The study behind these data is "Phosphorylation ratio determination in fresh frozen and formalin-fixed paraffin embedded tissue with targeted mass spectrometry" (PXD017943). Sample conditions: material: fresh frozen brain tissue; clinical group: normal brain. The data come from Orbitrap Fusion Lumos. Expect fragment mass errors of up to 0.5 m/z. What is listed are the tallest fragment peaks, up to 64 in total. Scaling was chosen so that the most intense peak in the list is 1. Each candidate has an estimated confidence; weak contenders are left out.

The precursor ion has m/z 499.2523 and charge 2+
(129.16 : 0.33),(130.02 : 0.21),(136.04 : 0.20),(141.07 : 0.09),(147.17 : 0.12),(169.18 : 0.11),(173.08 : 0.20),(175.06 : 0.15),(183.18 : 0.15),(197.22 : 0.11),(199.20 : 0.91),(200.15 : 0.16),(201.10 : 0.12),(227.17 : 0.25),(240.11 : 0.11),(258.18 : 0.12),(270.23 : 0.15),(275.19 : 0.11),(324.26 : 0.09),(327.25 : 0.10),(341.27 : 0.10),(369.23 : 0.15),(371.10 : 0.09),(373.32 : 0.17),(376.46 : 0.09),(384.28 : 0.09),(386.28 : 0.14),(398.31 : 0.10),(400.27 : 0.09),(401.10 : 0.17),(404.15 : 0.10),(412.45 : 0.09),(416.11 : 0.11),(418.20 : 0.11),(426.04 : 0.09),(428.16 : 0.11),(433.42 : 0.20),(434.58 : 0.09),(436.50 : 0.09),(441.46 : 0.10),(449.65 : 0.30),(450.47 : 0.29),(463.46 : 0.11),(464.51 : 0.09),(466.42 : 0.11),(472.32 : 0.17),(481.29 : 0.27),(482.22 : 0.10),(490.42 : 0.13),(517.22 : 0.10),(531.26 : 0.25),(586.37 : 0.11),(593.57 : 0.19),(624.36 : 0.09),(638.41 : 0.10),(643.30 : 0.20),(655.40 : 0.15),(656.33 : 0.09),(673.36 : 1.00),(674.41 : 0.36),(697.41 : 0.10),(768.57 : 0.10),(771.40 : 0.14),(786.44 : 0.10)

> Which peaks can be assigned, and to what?
129.16 y1-H2O, 147.17 y1, 199.20 a2, 227.17 b2, 327.25 a3, 412.45 b4, 490.42 prec-H2O^2, 586.37 y4, 624.36 b6-H3PO4, 643.30 y5, 673.36 y6-H3PO4, 674.41 y6-H3PO4+i, 771.40 y6, 786.44 y7-H3PO4

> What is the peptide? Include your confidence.
LIKGT[+79.9663]EEK 0.98

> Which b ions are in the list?
b2 and b4.

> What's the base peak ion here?
That's y6-H3PO4 at m/z 673.36, in other words the last 6 residues (KGTEEK), charge 1+ after loss of phosphoric acid.